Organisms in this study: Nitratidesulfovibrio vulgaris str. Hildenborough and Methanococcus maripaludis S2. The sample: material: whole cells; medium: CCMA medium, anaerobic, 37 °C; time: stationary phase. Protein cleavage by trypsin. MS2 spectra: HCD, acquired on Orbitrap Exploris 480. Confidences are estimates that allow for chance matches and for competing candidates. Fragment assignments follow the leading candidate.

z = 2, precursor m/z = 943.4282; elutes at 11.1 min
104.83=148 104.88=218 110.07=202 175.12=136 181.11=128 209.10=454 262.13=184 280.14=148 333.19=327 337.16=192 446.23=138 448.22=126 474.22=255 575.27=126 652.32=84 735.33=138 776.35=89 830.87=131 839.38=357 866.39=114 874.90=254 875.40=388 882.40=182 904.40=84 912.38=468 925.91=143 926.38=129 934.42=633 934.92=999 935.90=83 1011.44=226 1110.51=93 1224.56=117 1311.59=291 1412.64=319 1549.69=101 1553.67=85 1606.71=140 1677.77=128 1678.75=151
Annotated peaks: 175.12 is y1 | 333.19 is y3 | 448.22 is y4 | 735.33 is y7 | 882.40 is y8 | 1011.44 is y9 | 1110.51 is y10 | 1224.56 is y11 | 1311.59 is y12 | 1412.64 is y13 | 1549.69 is y14 | 1606.71 is y15 | 1677.77 is y16 | 839.38 is y16^2 | 874.90 is y17^2 | 209.10 is b2 | 280.14 is b3 | 337.16 is b4 | 474.22 is b5 | 575.27 is b6 | 776.35 is b8 | 1553.67 is b15 | 830.87 is y16-NH3^2 | 866.39 is y17-NH3^2 | 262.13 is b3-H2O | 181.11 is a2 | 446.23 is a5 | 934.42 is parent-H2O^2 | 934.92 is parent-NH3^2 | 110.07 is imm(H) | 875.40 is y17^2 isotope
Possible peptides:
1) HAAGHTSNVEFSAEDASR [secure]
Modifications: none | Backbone bonds with an ion: 14 of 17 | From protein: 2-isopropylmalate synthase (leuA, Q726X5) | Residues: 128-145 | Residues whose order the peaks leave open: S12-E14, A16-S17